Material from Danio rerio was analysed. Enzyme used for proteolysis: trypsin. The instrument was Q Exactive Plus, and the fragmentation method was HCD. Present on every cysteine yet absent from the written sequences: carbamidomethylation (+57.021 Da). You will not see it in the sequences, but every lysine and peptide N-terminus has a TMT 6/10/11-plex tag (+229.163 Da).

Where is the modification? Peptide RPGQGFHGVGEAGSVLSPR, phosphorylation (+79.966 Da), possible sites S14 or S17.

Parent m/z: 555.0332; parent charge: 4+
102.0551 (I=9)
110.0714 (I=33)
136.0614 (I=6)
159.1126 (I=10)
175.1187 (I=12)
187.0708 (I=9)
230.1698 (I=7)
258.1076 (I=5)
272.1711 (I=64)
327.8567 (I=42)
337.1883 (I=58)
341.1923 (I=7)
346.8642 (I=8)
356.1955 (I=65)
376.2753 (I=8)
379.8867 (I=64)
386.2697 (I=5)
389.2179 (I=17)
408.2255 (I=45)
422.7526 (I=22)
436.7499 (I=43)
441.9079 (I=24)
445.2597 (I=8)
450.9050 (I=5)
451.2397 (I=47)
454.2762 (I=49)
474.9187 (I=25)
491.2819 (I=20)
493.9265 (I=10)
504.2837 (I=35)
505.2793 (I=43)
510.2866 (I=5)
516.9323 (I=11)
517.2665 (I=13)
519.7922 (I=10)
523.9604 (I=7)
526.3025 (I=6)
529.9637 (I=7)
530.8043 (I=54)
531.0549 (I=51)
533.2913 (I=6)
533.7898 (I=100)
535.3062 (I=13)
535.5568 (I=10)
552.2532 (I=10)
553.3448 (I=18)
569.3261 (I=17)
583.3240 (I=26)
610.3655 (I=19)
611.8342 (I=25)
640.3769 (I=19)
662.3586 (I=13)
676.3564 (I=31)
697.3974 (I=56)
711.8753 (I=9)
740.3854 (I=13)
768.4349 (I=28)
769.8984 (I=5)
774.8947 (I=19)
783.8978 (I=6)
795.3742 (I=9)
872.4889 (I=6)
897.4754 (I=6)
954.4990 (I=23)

S17 fits y4 at 552.2532 and b14++ at 783.8978; the alternative, S14, fails to. Modified at S17: RPGQGFHGVGEAGSVLS[+79.9663]PR.

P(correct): 0.99
Marked peaks: 102.0551 E immonium, 110.0714 H immonium, 175.1187 y1, 187.0708 int GE, 230.1698 cleaved tag, 258.1076 int GEA, 272.1711 y2, 337.1883 b7+++, 341.1923 y3-H3PO4, 356.1955 b8+++, 386.2697 b1, 389.2179 b9+++, 408.2255 b10+++, 436.7499 b6++, 451.2397 b11+++, 454.2762 y4-H3PO4, 474.9187 b12+++, 493.9265 b13+++, 505.2793 b7++, 533.7898 b8++, 552.2532 y4, 553.3448 y5-H3PO4, 583.3240 b9++, 611.8342 b10++, 640.3769 y6-H3PO4, 676.3564 b11++, 697.3974 y7-H3PO4, 711.8753 b12++, 740.3854 b13++, 768.4349 y8-H3PO4, 774.8947 b14-H2O++, 783.8978 b14++, 795.3742 y7, 872.4889 b6, 897.4754 y9-H3PO4, 954.4990 y10-H3PO4